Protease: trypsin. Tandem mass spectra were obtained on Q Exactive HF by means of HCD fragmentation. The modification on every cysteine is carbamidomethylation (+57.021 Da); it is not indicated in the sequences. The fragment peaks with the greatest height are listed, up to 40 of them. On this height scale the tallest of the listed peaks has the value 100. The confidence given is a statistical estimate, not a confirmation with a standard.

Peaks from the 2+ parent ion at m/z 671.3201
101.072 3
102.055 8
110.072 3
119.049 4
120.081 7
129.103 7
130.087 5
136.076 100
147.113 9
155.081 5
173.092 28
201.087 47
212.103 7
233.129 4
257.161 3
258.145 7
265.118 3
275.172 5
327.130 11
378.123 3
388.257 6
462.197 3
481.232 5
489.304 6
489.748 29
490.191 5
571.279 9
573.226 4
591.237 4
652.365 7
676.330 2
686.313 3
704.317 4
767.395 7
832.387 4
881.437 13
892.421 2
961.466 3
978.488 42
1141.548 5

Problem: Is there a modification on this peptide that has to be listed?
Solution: No, there is none to report.

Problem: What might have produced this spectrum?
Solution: AEYPNDYTLQK (very high)

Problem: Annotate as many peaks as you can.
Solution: 101.072 immonium Q, 102.055 immonium E, 129.103 y1-H2O, 130.087 y1-NH3, 136.076 immonium Y, 147.113 y1, 173.092 a2, 201.087 b2, 212.103 internal PN, 257.161 y2-H2O, 258.145 y2-NH3, 265.118 internal YT, 275.172 y2, 327.130 internal PND, 388.257 y3, 481.232 y8-NH3^2+, 489.304 y4, 489.748 y8^2+, 490.191 internal YPND, 571.279 y9^2+, 591.237 internal PNDYT, 652.365 y5, 767.395 y6, 881.437 y7, 961.466 y8-NH3, 978.488 y8, 1141.548 y9

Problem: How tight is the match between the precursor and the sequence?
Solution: Theory gives m/z 671.3197; the error is then +0.6 ppm.

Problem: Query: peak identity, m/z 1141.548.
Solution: The identity of the m/z 1141.548 peak is y9: the last 9 residues (YPNDYTLQK), charge 1+.

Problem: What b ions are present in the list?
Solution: b2.

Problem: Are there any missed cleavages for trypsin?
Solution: There are none.